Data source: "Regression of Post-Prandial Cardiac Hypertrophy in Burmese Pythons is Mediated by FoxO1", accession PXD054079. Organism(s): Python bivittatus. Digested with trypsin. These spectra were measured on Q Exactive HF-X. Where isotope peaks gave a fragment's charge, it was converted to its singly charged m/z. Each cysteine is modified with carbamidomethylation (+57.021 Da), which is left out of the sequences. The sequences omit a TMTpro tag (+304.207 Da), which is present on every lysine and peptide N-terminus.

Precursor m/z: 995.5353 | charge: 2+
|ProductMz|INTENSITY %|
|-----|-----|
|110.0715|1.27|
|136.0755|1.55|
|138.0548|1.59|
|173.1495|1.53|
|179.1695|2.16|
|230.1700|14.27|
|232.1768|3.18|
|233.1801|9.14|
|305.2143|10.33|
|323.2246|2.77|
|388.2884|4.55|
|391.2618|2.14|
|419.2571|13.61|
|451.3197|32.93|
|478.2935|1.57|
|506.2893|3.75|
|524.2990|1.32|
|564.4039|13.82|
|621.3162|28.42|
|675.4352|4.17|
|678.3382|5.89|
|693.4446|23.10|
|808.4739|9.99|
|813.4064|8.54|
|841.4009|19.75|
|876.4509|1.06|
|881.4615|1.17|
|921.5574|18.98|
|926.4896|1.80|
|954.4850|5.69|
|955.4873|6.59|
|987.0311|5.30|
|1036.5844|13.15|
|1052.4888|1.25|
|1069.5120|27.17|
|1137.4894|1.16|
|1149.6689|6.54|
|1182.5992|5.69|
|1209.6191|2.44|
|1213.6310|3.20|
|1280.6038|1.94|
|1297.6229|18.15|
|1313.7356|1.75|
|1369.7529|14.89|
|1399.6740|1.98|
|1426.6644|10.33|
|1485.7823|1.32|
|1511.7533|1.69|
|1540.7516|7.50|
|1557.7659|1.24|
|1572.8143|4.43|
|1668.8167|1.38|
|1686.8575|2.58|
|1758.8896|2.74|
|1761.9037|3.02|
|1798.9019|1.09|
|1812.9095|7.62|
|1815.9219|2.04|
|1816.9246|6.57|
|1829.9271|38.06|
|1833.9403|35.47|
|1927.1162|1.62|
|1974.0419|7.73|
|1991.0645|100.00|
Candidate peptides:
- NSDGYIDLDELK, very strong, 99%
Molecular formula: C75[13C]14H142N16[15N]4O30
Monoisotopic mass: 1989.0552 Da
Matched intensity: 52%
Protein match: Calglandulin (TNNC1, A0A9F2R9L1)
Location: 107-118
Protein's organism: Python bivittatus
Precursor neutral mass: 1989.056 Da
Order not fixed by the main ion series: none
Peak annotations:
- y1, 451.3197
- b3, 621.3162
- b7, 1069.5120
- y3, 693.4446
- b5, 841.4009
- y5, 921.5574
- b9, 1297.6229
- y9, 1369.7529
- y2, 564.4039
- b1, 419.2571
- y6, 1036.5844
- cleaved tag, 305.2143
- b10, 1426.6644
- y4, 808.4739
- a5, 813.4064
- b6 13C, 955.4873
- y7, 1149.6689
- b4, 678.3382
- b6, 954.4850
- b8, 1182.5992
- y3-H2O, 675.4352
- b2, 506.2893
- a1, 391.2618
- b9-NH3, 1280.6038
- a6, 926.4896
- a2, 478.2935
- imm. Y, 136.0755
- b7-NH3, 1052.4888